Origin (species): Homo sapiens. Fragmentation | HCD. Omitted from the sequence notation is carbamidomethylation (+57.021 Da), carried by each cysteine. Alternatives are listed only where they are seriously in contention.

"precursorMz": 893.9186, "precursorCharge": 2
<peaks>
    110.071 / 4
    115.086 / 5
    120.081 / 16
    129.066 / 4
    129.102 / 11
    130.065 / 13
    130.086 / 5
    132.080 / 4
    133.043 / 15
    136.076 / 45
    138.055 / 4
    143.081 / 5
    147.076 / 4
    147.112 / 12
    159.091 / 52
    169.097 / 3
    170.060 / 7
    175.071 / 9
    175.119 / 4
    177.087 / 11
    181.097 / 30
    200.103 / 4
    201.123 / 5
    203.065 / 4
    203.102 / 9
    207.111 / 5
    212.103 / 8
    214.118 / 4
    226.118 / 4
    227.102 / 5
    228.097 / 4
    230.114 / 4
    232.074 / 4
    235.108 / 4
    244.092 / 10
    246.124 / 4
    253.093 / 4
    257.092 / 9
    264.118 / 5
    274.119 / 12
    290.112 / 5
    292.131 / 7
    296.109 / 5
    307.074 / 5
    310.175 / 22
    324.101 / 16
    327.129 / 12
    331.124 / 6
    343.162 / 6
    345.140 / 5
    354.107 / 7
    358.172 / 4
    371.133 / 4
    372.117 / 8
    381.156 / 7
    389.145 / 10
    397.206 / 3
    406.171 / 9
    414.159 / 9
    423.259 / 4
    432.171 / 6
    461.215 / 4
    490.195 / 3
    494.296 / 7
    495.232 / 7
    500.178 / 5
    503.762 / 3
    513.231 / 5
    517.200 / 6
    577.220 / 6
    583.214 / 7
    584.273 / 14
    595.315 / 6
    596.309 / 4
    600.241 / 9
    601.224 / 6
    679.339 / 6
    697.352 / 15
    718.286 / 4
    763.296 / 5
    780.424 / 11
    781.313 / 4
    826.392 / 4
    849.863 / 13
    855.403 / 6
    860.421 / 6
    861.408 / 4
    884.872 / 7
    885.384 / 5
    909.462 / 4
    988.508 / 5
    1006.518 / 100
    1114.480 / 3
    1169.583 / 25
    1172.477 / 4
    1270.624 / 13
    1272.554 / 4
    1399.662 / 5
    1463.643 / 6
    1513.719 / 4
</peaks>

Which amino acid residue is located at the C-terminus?
K, lysine.

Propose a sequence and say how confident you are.
WSDQTYPEGTQAIYK
Estimated confidence: 99%

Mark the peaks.
147.112 (y1); 310.175 (y2); 423.259 (y3); 494.296 (y4); 780.424 (y7); 909.462 (y8); 1006.518 (y9); 503.762 (y9++); 1169.583 (y10); 1270.624 (y11); 1513.719 (y13); 274.119 (b2); 389.145 (b3); 517.200 (b4); 781.313 (b6); 129.102 (y1-H2O); 130.086 (y1-NH3); 988.508 (y9-H2O); 371.133 (b3-H2O); 500.178 (b4-NH3); 600.241 (b5-H2O); 601.224 (b5-NH3); 763.296 (b6-H2O); 246.124 (a2); 175.071 (SD-CO internal); 200.103 (QA internal); 203.065 (SD internal); 212.103 (QT-H2O internal); 227.102 (PE internal); 230.114 (QT internal); 244.092 (DQ internal); 327.129 (DQT-H2O internal); 331.124 (SDQ internal); 345.140 (DQT internal); 358.172 (GTQA internal); 432.171 (SDQT internal); 513.231 (PEGTQ internal); 136.076 (imm Y); 159.091 (imm W)

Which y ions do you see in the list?
y1, y2, y3, y4, y7, y8, y9, y10, y11 and y13.

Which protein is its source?
Complement factor H (CFH, P08603), residues 37 to 51.